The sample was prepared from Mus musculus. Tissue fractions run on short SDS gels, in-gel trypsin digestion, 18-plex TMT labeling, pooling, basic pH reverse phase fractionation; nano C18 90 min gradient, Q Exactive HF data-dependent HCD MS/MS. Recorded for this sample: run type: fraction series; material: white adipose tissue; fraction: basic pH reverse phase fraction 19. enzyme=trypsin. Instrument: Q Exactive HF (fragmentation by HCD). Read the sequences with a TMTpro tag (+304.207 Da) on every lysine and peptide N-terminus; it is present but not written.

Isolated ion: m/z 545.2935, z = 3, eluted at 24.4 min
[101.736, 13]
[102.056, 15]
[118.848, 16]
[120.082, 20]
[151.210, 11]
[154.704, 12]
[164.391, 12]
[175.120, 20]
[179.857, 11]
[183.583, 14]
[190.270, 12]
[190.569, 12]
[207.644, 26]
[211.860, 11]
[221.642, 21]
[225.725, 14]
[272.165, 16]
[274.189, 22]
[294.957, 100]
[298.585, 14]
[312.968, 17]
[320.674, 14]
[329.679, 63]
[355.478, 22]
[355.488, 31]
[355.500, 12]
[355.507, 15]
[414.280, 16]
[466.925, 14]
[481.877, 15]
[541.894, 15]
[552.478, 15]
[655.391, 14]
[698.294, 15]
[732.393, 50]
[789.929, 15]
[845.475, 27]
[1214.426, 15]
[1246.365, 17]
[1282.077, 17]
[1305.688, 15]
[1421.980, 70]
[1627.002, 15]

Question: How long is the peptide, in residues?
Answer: Peptide length = 11 residues.

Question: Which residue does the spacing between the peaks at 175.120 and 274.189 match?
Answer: Here the gap is 99.069, a match for valine (V) with its residue mass of 99.068.

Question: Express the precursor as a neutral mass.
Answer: Evaluating 3 × (m/z − 1.00728) gives 1632.859 Da.

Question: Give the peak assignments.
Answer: 175.120 y1 +R, 274.189 y2 +V, 732.393 y6, 845.475 y7 +I, 221.642 b1^2 +H, 329.679 b3^2 +ES, 320.674 b3-18^2, 414.280 a1, 102.056 immonium E

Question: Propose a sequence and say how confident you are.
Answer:
1. HESMISELEVR	near certain, 99%